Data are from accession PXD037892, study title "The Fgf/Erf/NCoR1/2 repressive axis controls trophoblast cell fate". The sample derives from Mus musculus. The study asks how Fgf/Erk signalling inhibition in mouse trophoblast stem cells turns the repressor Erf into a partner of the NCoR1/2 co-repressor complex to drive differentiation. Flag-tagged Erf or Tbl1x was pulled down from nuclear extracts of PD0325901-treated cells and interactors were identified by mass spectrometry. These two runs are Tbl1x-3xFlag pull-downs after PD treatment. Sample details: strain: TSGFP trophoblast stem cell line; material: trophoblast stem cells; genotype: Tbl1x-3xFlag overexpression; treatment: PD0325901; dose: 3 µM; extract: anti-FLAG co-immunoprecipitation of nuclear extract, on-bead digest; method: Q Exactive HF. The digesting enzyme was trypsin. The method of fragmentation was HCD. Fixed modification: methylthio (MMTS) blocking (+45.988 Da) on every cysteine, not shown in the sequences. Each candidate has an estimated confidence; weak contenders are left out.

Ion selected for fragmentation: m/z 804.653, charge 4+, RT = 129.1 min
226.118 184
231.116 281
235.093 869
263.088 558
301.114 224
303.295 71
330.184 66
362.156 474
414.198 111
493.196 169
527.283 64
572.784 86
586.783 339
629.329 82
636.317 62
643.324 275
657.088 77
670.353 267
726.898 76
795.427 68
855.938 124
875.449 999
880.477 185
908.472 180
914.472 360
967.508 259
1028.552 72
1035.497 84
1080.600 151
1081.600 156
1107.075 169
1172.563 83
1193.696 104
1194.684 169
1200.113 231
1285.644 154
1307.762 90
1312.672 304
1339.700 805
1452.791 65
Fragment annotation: 875.45 is y22^3, 235.09 is a2, 1339.70 is y11, 263.09 is b2, 362.16 is b3, 914.47 is y7, 1312.67 is y22^2, 231.12 is VM internal, 670.35 is y11^2, 226.12 is PQ internal, 908.47 is y23^3, 1107.08 is y19^2, 493.20 is b4, 726.90 is y12^2, 795.43 is y13^2, 330.18 is VMV internal, 1452.79 is y12
Peptide matches: {"CIVMVPQWGTHQTVHLPSQLPQHEYLK": "90%"}
Modified residues: only the fixed ones | Explained intensity: 64% | Backbone bonds with an ion: 9 of 26 | Source protein: Pre-mRNA-processing-splicing factor 8 (Prpf8, Q99PV0) | Precursor neutral mass: 3214.583 Da | Order not shown by the fragments: C1-I2, P6-W8, G9-V14, P17-L20, P21-K27